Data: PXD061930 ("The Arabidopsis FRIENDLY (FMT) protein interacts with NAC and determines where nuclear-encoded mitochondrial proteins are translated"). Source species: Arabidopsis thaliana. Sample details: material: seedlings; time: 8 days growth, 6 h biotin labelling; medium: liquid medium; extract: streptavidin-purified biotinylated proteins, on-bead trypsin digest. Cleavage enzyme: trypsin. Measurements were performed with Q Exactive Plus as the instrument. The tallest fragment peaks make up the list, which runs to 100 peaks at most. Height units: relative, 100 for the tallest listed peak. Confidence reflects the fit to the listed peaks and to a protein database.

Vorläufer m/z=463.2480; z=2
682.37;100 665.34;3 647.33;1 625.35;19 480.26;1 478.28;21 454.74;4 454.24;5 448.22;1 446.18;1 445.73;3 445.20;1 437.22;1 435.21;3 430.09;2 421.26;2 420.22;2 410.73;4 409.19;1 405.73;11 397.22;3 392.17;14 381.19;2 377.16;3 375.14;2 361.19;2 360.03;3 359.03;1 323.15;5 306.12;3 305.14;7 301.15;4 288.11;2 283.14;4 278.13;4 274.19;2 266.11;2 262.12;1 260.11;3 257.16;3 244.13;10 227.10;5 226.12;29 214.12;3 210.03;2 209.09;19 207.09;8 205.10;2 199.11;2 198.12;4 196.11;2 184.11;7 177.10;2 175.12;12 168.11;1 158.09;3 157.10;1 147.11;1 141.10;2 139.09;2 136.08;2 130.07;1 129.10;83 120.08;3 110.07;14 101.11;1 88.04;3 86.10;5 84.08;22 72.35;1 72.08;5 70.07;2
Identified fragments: 175.12: y1 | 274.19: y2 | 421.26: y3 | 478.28: y4 | 625.35: y5 | 682.37: y6 | 405.73: y7++ | 244.13: b2 | 301.15: b3 | 448.22: b4 | 158.09: y1-NH3 | 257.16: y2-NH3 | 665.34: y6-NH3 | 397.22: y7-NH3++ | 226.12: b2-H2O | 227.10: b2-NH3 | 283.14: b3-H2O | 88.04: a1 | 420.22: a4 | 454.24: precursor-H2O++ | 454.74: precursor-NH3++ | 177.10: internal GF-CO | 205.10: internal GF | 262.12: internal GFG | 409.19: internal GFGF | 72.08: imm V | 84.08: imm K-NH3 | 101.11: imm K | 120.08: imm F
ID: DKGFGFVR, secure
Modified residues: none
Chemical formula: C43H64N12O11
Monoisotopic mass: 924.4818 Da
Neutral mass: 924.481 Da